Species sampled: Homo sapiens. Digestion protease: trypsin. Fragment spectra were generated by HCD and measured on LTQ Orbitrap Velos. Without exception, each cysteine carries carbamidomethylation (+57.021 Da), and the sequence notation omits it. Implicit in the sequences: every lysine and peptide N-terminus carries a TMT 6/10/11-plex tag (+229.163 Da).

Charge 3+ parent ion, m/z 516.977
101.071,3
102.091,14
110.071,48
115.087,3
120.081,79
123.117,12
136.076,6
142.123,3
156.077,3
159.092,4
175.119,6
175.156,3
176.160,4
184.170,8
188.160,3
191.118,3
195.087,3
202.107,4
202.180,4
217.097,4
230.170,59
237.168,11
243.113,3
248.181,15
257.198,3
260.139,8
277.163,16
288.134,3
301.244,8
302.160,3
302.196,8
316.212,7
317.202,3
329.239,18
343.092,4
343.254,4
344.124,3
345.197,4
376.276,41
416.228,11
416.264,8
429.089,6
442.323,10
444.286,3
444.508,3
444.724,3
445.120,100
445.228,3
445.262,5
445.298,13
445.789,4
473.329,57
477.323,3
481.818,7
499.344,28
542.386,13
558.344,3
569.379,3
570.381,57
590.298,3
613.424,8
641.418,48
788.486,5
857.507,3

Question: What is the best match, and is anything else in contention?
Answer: {"VLGAAFSSNPK": "99%"}

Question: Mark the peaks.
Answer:
m/z 120.081: imm. F
m/z 230.170: cleaved tag
m/z 570.381: b4
m/z 473.329: y2
m/z 641.418: b5
m/z 376.276: y1
m/z 499.344: b3
m/z 329.239: b1
m/z 542.386: a4
m/z 237.168: y2++
m/z 442.323: b2
m/z 301.244: a1
m/z 613.424: a5
m/z 788.486: b6
m/z 857.507: b7-H2O